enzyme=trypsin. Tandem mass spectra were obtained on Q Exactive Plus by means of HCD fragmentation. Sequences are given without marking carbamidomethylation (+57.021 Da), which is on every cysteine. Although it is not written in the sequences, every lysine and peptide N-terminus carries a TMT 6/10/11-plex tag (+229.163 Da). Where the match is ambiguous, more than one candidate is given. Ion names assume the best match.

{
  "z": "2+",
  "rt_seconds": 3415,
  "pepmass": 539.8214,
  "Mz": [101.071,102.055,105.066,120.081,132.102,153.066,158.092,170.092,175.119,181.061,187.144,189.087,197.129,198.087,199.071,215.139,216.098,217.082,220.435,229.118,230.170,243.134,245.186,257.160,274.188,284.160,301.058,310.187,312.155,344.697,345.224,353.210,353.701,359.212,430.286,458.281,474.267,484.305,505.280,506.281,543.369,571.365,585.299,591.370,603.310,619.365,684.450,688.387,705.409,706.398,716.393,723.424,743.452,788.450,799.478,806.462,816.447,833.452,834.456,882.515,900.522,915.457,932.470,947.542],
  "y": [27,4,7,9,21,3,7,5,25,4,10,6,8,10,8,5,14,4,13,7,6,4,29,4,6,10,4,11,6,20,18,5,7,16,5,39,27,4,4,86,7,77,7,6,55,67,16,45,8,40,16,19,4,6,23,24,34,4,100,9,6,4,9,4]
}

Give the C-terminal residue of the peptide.
Residue: leucine or isoleucine (L/I).

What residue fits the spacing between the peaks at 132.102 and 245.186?
A gap of 113.084 fits leucine or isoleucine (L/I), residue mass 113.084.

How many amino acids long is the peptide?
7 amino acid residues.

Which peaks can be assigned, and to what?
m/z 101.071: immonium Q
m/z 102.055: immonium E
m/z 120.081: immonium F
m/z 132.102: y1+
m/z 198.087: int SQ-H2O
m/z 216.098: int SQ
m/z 230.170: intact tag
m/z 245.186: y2+
m/z 359.212: b1+
m/z 506.281: b2+
m/z 591.370: a3+
m/z 619.365: b3+
m/z 688.387: b4-H2O+
m/z 706.398: b4+
m/z 806.462: a5+
m/z 816.447: b5-H2O+
m/z 834.456: b5+
m/z 947.542: b6+

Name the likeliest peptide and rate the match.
{"EFLSQIL": "99%"}

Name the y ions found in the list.
y1 and y2.

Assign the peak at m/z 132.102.
m/z: 132.102 | Ion: y1+ | Description: the last residue (L), charge 1+

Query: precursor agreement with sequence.
Error +0.9 ppm vs. calculated m/z 539.8209.